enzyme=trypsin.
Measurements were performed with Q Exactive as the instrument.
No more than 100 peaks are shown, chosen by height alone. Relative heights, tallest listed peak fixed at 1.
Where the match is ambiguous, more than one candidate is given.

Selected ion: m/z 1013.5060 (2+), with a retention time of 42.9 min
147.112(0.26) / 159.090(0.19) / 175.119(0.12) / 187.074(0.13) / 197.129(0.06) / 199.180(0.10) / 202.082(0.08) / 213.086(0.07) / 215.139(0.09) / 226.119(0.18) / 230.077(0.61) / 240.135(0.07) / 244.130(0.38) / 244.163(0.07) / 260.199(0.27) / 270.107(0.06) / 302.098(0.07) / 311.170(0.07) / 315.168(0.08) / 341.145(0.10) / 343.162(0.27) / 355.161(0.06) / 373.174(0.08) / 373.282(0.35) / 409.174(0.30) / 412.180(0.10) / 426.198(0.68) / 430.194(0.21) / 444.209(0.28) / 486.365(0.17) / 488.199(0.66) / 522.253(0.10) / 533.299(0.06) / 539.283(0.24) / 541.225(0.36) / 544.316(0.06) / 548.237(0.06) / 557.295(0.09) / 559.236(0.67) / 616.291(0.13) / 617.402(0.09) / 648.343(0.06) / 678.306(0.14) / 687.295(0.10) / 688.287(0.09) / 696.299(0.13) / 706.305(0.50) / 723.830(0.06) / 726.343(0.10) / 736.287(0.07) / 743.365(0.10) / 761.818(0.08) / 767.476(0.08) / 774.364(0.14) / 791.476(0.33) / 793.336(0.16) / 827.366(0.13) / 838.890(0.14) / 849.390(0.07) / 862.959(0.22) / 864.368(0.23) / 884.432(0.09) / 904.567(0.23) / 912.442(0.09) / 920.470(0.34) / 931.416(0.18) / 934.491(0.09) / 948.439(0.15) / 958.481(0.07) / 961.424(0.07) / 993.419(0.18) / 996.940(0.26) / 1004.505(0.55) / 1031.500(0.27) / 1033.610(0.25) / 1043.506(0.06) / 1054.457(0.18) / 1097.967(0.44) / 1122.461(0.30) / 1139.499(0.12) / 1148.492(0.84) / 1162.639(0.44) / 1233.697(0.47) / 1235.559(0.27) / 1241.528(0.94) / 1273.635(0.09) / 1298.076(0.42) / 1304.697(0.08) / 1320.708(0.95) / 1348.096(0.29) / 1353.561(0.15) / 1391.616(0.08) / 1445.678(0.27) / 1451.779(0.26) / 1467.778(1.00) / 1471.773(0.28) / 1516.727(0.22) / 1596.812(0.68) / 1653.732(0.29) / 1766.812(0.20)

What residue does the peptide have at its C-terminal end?
Lysine, symbol K.

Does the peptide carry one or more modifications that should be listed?
No.

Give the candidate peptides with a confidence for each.
* GEDKEFSAEEISSMILIK | 99%

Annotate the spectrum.
y13 = 1467.78; y12 = 1320.71; y14 = 1596.81; b5 = 559.24; b9-H2O++ = 488.20; prec-H2O++ = 1004.51; b6 = 706.31; y11 = 1233.70; y10 = 1162.64; internal DK = 244.13; b5-H2O = 541.23; y3 = 373.28; y16++ = 920.47; y7 = 791.48; b10 = 1122.46; b15 = 1653.73; b11 = 1235.56; y2 = 260.20; y1 = 147.11; y9 = 1033.61; y8 = 904.57; b8 = 864.37; y15++ = 862.96; b4 = 430.19; b16 = 1766.81; b9 = 993.42; y4 = 486.37; b7 = 793.34; a6 = 678.31; b13-H2O++ = 696.30; b2 = 187.07; b15++ = 827.37; b4-H2O = 412.18; b6-H2O = 688.29; y5 = 617.40; internal EDK = 373.17; b14-H2O++ = 761.82; b13-H2O = 1391.62; b3 = 302.10; internal EDK-H2O = 355.16
Probably co-isolated: DNLTLWTSDMTDEAGDEIKEASKPDGAE/3 at m/z 1013.45, with b2 = 230.08; b3 = 343.16; b4 = 444.21; b5 = 557.30; y6 = 616.29; y8 = 774.36; y10 = 1031.50; y12 = 1273.64; y14 = 1445.68